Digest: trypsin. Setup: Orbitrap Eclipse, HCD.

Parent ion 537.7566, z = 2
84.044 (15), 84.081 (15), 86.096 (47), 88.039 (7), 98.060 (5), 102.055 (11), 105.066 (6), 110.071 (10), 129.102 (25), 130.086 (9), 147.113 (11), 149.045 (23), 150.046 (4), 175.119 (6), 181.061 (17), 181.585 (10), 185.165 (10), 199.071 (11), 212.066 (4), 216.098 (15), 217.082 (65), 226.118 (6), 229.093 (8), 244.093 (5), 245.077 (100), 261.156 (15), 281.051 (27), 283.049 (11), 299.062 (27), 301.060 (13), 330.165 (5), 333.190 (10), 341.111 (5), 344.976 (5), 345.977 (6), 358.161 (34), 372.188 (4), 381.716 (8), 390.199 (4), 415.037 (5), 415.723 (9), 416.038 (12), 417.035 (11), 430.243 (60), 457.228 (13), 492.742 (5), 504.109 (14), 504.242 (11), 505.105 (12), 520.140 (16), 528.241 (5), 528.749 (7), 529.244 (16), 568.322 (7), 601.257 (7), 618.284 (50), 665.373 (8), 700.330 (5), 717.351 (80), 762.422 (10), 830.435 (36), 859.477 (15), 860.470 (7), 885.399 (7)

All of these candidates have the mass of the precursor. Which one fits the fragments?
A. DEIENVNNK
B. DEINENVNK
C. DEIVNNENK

Result: C, DEIVNNENK. The b and y ion matches total 8 for A, 8 for B and 11 for C.

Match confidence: 99%
Explained peaks:
m/z 84.044: Imm-E-H2O
m/z 84.081: Imm-K-NH3
m/z 86.096: Imm-L/I
m/z 88.039: a1+
m/z 102.055: Imm-E
m/z 129.102: y1-H2O+
m/z 130.086: y1-NH3+
m/z 147.113: y1+
m/z 216.098: int(NE-CO)
m/z 217.082: a2+
m/z 229.093: int(NN)
m/z 244.093: int(NE)
m/z 245.077: b2+
m/z 261.156: y2+
m/z 330.165: a3+
m/z 358.161: b3+
m/z 372.188: y3-H2O+
m/z 390.199: y3+
m/z 415.723: y7++
m/z 457.228: b4+
m/z 504.242: y4+
m/z 528.749: precursor-H2O++
m/z 529.244: precursor-NH3++
m/z 601.257: y5-NH3+
m/z 618.284: y5+
m/z 700.330: y6-NH3+
m/z 717.351: y6+
m/z 830.435: y7+